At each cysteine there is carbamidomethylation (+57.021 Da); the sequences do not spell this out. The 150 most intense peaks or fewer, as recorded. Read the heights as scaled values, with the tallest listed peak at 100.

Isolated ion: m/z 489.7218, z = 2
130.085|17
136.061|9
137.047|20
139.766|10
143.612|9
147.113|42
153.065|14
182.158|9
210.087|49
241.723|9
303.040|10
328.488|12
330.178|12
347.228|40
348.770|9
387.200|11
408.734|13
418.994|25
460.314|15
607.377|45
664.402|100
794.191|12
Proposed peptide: S[Phospho]M[Oxidation]GFLSIK
Certainty: 99%
Mods: phosphorylation on S1 and oxidation on M2
Mass error: -0.3 ppm
Share of listed intensity explained: 53%
Protein: Tyrosine-protein phosphatase non-receptor type 13 (PTPN13, Q12923)
Taxon: Homo sapiens
Precursor neutral mass: 977.429 Da
Residues the ladder does not order: S1-M2, S6-I7
Assigned peaks: y6 (664.402); y5 (607.377); y1 (147.113); y3 (347.228); y1-NH3 (130.085); y4 (460.314)

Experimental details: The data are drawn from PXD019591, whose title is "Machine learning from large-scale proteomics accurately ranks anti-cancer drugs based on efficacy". Sample origin: Homo sapiens. Sample details: material: cancer cell line. Digestion protease: trypsin. Spectrometer: Q Exactive Plus.